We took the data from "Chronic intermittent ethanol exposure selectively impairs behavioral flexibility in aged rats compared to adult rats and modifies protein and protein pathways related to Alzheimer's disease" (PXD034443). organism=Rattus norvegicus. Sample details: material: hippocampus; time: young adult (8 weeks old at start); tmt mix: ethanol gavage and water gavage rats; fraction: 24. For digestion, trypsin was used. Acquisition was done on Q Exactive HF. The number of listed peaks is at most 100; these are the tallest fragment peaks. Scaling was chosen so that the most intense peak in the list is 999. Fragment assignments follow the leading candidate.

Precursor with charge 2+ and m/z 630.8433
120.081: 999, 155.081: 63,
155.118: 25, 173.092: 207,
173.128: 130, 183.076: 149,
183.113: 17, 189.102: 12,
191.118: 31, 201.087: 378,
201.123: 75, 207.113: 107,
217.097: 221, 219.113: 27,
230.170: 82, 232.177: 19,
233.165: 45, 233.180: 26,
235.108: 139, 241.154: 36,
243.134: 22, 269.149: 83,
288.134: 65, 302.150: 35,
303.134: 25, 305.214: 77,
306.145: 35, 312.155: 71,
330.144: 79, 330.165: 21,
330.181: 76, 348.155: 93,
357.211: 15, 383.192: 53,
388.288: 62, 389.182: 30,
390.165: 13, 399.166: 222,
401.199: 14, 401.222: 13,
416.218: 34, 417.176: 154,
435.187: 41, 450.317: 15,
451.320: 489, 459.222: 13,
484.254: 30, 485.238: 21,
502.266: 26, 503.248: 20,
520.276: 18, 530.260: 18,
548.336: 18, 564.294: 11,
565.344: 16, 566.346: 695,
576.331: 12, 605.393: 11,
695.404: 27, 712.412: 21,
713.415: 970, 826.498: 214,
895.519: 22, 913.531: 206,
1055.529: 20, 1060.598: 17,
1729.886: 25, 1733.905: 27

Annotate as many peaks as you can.
451.320: y1
566.346: y2
713.415: y3
826.498: y4
913.531: y5
1060.598: y6
201.087: b2
348.155: b3
435.187: b4
548.336: y2-H2O
695.404: y3-H2O
895.519: y5-H2O
183.076: b2-H2O
330.144: b3-H2O
417.176: b4-H2O
530.260: b5-H2O
173.092: a2
173.128: SL-CO internal
183.113: SL-H2O internal
191.118: AF-CO internal
201.123: SL internal
207.113: FS-CO internal
217.097: FS-H2O internal
219.113: AF internal
235.108: FS internal
288.134: AFS-H2O internal
306.145: AFS internal
120.081: F immonium
305.214: intact tag

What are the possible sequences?
1. EAFSLFDK(tmtpro)	99%

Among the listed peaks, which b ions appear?
b2, b3 and b4.

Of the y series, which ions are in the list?
y1, y2, y3, y4, y5 and y6.

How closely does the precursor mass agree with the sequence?
m/z (calc) = 630.8434; error = -0.2 ppm.

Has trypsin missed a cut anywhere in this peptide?
Zero.